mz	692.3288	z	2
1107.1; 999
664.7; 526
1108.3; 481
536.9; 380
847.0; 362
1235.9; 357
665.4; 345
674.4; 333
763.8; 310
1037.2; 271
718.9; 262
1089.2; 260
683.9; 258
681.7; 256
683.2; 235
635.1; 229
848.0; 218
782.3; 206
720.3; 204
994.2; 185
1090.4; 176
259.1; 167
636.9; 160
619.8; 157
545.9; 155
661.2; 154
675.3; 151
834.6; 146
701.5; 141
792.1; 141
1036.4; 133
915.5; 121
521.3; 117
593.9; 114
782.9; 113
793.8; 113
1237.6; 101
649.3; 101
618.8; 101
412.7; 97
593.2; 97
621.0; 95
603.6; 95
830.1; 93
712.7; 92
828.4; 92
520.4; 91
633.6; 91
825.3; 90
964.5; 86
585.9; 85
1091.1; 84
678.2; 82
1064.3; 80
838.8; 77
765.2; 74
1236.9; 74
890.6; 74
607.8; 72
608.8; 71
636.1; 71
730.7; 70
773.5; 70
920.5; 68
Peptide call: AFENGTVQFIEE (0.99)
Modified residues: none
Elemental formula: C62H90N14O22
Mass error: +5.5 ppm
Explained intensity: 31%
Backbone bonds with an ion: 6 of 11
Protein match: Xanthine phosphoribosyltransferase (xpt, A0A2T5IRA1)
Precursor neutral mass: 1382.643 Da
Peak annotations: {"1107.1": "b10", "536.9": "y4", "847.0": "b8", "718.9": "b7", "1089.2": "b10-H2O", "683.2": "parent-H2O++", "848.0": "b8 M+1", "994.2": "b9", "1090.4": "b10-H2O M+1", "619.8": "b6", "1036.4": "y9", "830.1": "b8-NH3"}

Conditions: The sample is from Trichococcus patagoniensis. Conditions of this sample: strain: DSM 18806T; material: cells; treatment: growth at 0 °C; extract: French press lysate, in-gel tryptic digest; fraction: gel slice d. The digesting enzyme was trypsin. Peptides were fragmented with CID and the spectra were recorded on LTQ Orbitrap. Fragment masses are of low resolution, good to about 0.5 m/z.